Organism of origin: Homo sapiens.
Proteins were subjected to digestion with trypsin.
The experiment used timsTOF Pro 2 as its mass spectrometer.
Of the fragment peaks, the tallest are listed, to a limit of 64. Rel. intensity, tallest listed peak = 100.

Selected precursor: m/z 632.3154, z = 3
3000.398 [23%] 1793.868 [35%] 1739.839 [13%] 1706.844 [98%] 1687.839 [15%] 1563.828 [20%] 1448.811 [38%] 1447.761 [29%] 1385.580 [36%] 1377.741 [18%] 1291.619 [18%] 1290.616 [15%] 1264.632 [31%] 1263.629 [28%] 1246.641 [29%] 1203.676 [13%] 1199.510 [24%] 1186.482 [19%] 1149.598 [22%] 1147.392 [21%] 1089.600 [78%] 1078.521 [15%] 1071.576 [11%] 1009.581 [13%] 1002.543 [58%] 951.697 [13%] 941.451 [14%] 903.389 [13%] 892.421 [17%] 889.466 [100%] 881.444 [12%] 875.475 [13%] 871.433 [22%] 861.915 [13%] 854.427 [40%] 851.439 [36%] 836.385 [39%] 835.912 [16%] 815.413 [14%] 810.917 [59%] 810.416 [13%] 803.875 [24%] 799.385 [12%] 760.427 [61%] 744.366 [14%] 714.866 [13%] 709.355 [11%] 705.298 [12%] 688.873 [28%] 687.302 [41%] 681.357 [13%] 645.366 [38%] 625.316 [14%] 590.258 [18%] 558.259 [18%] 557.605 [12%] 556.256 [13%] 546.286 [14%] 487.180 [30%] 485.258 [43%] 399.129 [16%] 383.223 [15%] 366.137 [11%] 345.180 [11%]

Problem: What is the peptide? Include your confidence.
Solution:
1. TSSGDASSLSIEETNKLR (99%)

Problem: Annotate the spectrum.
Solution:
- y11(2+), 645.366
- y12(2+), 688.873
- y6, 760.427
- y15(2+), 810.416
- y7, 889.466
- y8, 1002.543
- y9-H2O, 1071.576
- y9, 1089.600
- y13, 1447.761
- y16, 1706.844
- y17, 1793.868

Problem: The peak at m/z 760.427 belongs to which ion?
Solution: The ion observed at m/z 760.427 is y6. It represents the last 6 residues (ETNKLR), charge 1+.

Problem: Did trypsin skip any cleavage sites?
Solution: 1, located after K16.

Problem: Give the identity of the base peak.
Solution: The signal at m/z 889.466 is annotated y7: the last 7 residues (EETNKLR), charge 1+.